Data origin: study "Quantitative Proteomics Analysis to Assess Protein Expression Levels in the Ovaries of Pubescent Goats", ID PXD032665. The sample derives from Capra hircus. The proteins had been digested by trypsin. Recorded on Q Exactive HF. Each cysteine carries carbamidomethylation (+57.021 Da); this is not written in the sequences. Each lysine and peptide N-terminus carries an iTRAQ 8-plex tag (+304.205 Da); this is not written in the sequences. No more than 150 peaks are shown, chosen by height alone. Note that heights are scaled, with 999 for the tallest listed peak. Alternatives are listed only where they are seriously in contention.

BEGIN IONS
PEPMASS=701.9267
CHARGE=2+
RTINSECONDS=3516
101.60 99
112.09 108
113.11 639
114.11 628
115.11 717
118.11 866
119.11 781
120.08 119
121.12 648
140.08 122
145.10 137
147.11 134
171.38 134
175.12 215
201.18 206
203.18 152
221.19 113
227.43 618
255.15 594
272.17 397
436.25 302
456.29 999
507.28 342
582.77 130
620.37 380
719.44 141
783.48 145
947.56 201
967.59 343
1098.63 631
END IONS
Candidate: MALVLDALPR
Reliability: 90%
Modified residues: only the fixed ones | Precursor error: +4.8 ppm | Share of listed intensity explained: 76% | Residues whose order the peaks leave open: L5-D6, A7-L8
Peak labels:
mz,ion
112.09,imm(R-NH3)
113.11,tag reporter
114.11,tag reporter
115.11,tag reporter
118.11,tag reporter
119.11,tag reporter
121.12,tag reporter
175.12,y1
255.15,y2-NH3
272.17,y2
436.25,b1
456.29,y4
507.28,b2
620.37,b3
719.44,b4
783.48,y7
947.56,b6
967.59,y9